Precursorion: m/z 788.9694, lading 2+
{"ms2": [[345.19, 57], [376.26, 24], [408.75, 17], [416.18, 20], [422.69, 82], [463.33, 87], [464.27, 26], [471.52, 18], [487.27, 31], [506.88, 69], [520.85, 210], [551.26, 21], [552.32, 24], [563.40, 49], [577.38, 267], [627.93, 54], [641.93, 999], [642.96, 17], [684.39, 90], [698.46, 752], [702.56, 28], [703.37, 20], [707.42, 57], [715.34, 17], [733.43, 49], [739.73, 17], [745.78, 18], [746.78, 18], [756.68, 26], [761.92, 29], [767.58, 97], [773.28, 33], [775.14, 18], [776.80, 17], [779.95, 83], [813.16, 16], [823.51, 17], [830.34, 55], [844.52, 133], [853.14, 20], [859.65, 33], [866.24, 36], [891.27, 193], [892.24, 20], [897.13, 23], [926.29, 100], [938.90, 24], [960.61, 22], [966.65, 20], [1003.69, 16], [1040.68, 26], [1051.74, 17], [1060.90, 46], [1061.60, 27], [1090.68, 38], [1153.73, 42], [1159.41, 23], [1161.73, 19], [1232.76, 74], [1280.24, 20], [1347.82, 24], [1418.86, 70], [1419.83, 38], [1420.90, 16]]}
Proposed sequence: [TMT6plex]-DAAK[TMT6plex]PVIELY, probability 0.99
Mods: a TMT 6/10/11-plex tag on the N-terminus and a TMT 6/10/11-plex tag on K4; Share of listed intensity explained: 59%; Bond coverage: 7 of 9; Residues the ladder does not order: P5-V6
Fragment matches: b1 (345.19), b3 (487.27), b6²⁺ (520.85), b7²⁺ (577.38), b8²⁺ (641.93), b9²⁺ (698.46), y6 (733.43), parent-H2O²⁺ (779.95), b4 (844.52), b6 (1040.68), y7 (1090.68), b7 (1153.73), y9 (1232.76)

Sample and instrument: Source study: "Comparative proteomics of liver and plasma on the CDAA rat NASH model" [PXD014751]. The sample was sourced from Rattus norvegicus. Sample details: strain: Han Wistar (RjHan:WI); time: 12 weeks on diet; diet: CDAA and CSAA animals mixed in one TMT plex. Digestion was done with trypsin. Acquisition details: instrument Orbitrap Fusion Lumos, fragmentation CID. Fragments were measured at unit resolution, so match them within 0.5 m/z.